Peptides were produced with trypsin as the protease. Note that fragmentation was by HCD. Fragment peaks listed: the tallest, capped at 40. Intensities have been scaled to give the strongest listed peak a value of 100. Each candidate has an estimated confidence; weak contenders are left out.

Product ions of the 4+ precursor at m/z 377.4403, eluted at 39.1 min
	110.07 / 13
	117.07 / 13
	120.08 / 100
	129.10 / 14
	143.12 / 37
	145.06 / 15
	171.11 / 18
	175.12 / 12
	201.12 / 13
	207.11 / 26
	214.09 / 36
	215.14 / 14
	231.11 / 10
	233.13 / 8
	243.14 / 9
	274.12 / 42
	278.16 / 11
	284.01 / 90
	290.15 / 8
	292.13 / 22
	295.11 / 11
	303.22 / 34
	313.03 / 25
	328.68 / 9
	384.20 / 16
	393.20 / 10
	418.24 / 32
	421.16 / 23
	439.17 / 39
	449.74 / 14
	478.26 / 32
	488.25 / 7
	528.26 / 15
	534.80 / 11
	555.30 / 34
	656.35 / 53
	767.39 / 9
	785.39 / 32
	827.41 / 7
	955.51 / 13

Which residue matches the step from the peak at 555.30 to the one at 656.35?
Delta = 101.05; match: threonine (T) (residue mass 101.05).

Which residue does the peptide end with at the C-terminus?
The residue is lysine (K).

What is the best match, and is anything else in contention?
1. GSFM(ox)LGLETHDRK | 0.99

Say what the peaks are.
110.07 imm. H | 117.07 a2 | 120.08 imm. F | 129.10 y1-H2O | 143.12 int LG-CO | 145.06 b2 | 171.11 int LG | 215.14 int LE-CO | 243.14 int LE | 274.12 b3-H2O | 278.16 y4++ | 292.13 b3 | 295.11 int FM(ox) | 303.22 y2 | 328.68 y5++ | 384.20 y6-H2O++ | 393.20 y6++ | 418.24 y3 | 421.16 b4-H2O | 439.17 b4 | 449.74 y7++ | 478.26 y8++ | 488.25 b5-CH4SO | 534.80 y9++ | 555.30 y4 | 656.35 y5 | 767.39 y6-H2O | 785.39 y6 | 955.51 y8